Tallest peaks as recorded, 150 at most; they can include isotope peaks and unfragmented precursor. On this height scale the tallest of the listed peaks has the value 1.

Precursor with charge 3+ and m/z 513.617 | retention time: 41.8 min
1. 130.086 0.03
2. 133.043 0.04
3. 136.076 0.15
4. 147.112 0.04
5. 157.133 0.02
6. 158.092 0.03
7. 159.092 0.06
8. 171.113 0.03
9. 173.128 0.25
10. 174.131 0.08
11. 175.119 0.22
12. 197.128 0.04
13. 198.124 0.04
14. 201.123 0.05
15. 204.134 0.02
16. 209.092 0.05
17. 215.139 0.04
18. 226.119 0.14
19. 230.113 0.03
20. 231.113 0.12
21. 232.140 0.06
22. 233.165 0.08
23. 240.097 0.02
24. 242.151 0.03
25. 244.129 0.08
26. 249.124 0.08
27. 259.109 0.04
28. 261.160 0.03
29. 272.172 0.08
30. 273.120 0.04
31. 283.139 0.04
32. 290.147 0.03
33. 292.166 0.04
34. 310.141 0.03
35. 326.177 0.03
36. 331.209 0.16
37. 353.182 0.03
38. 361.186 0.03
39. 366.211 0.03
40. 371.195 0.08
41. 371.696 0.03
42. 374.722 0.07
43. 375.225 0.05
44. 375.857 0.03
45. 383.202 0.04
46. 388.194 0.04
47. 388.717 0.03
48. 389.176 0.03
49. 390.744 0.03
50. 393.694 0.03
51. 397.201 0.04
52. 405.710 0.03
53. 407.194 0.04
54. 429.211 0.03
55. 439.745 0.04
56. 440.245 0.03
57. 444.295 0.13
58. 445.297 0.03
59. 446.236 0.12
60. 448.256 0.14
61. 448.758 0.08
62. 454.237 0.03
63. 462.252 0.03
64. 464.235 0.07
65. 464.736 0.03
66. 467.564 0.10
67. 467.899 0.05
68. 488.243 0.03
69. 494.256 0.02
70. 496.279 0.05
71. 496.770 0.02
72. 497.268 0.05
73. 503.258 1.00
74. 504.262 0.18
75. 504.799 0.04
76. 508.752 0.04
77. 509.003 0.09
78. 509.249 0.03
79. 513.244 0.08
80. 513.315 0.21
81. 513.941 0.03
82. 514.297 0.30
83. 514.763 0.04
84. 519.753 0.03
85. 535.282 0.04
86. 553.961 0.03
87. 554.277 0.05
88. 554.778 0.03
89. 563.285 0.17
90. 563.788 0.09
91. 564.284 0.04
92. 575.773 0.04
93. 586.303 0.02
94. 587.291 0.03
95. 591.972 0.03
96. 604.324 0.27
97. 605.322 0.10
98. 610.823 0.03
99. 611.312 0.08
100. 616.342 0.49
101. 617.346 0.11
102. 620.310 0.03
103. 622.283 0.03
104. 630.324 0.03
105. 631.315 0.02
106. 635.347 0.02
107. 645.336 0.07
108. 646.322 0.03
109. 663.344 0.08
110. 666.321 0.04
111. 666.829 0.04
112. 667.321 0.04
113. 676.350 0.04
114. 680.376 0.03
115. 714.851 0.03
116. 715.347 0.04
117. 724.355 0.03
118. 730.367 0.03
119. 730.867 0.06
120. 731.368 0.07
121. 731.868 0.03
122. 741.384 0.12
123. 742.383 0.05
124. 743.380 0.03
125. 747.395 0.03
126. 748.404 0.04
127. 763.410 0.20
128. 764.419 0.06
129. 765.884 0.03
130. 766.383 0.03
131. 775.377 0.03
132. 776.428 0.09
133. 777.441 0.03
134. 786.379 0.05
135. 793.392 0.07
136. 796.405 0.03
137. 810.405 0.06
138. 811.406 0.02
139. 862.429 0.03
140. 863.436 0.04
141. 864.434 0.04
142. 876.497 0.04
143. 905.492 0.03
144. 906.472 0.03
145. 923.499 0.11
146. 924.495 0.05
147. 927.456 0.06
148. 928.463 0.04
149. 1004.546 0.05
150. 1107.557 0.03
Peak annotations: [(175.12, "y1 +R"), (290.15, "y2 +D"), (446.24, "y4 +GV"), (503.26, "y5 +G"), (616.34, "y6 +L"), (763.41, "y7 +F"), (876.50, "y8 +I"), (1004.55, "y9 +Q"), (244.13, "b2 +DK"), (407.19, "b3 +Y"), (535.28, "b4 +K"), (663.34, "b5 +Q"), (776.43, "b6 +I"), (388.72, "b6 2+"), (923.50, "b7 +F"), (462.25, "b7 2+"), (158.09, "y1-NH3"), (273.12, "y2-NH3"), (429.21, "y4-NH3"), (226.12, "b2-H2O"), (389.18, "b3-H2O"), (645.34, "b5-H2O"), (646.32, "b5-NH3"), (905.49, "b7-H2O"), (906.47, "b7-NH3"), (635.35, "a5"), (171.11, "LG internal"), (233.17, "IF-CO internal"), (242.15, "QI internal"), (261.16, "IF internal"), (292.17, "KY internal"), (136.08, "imm(Y)"), (504.26, "y5 M+1"), (617.35, "y6 M+1"), (764.42, "y7 M+1"), (924.50, "b7 M+1")]
Assignment: DKYKQIFLGGVDR, 99%
Mods: none
Chemical formula: C70H111N19O20
Intensity explained: 38%
Bond coverage: 10 of 12
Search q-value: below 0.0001
Source protein: ADP/ATP translocase 1 (Slc25a4, P48962)
Location: 93-105
Stretches of unproven order: D1-K2, G10-V11

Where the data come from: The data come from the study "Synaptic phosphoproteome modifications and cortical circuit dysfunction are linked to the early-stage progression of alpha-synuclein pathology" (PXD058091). Sample species: Mus musculus. Conditions of this sample: strain: C57; material: sensorimotor cortex homogenate; treatment: alpha-synuclein preformed fibrils; time: 3 months post-injection; extract: phosphopeptide enrichment (PolyMAC). Digested with trypsin. Fragment spectra were generated by HCD and measured on Orbitrap Fusion Lumos.